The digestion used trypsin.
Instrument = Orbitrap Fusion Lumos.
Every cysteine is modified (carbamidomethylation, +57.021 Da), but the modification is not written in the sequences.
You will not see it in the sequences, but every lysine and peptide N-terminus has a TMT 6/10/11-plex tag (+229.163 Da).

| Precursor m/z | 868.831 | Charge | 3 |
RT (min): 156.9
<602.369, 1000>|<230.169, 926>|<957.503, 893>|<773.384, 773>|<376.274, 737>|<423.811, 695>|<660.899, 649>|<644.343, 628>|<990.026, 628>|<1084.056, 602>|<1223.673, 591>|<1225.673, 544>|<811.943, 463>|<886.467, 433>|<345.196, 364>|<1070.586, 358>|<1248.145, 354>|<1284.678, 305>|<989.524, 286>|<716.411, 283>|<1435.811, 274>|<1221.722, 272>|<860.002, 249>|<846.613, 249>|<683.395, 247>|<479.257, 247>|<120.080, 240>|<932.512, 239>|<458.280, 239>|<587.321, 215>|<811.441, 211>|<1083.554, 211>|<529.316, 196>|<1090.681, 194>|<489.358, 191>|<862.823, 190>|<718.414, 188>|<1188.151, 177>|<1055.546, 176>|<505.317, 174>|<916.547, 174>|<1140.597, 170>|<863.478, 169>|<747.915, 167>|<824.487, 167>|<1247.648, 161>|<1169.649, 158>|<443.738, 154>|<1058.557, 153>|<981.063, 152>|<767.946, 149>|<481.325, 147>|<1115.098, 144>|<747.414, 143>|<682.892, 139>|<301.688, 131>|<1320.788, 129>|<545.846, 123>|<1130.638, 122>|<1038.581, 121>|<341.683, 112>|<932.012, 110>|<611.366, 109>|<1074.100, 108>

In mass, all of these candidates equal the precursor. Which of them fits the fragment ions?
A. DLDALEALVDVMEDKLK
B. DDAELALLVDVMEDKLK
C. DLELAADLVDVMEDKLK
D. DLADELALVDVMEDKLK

The answer is DLADELALVDVMEDKLK, option D. Count of matched b and y ions: 29 for A, 25 for B, 26 for C and 33 for D.

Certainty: confident, 99%
Labelled peaks: whole tag at 230.169; b1 at 345.196; y1 at 376.274; y3²⁺ at 423.811; b2 at 458.280; y4²⁺ at 481.325; y2 at 489.358; b3 at 529.316; y5²⁺ at 545.846; y6²⁺ at 611.366; b4 at 644.343; y7²⁺ at 660.899; y8²⁺ at 718.414; y9²⁺ at 767.946; b5 at 773.384; y10²⁺ at 824.487; y3 at 846.613; y11²⁺ at 860.002; parent-H2O³⁺ at 862.823; b6 at 886.467; y12²⁺ at 916.547; b7 at 957.503; y13²⁺ at 981.063; y14²⁺ at 1038.581; b15²⁺ at 1058.557; b8 at 1070.586; y15²⁺ at 1074.100; y5 at 1090.681; b16²⁺ at 1115.098; y16²⁺ at 1130.638; b9 at 1169.649; y6 at 1221.722; b10 at 1284.678; y7 at 1320.788; y8 at 1435.811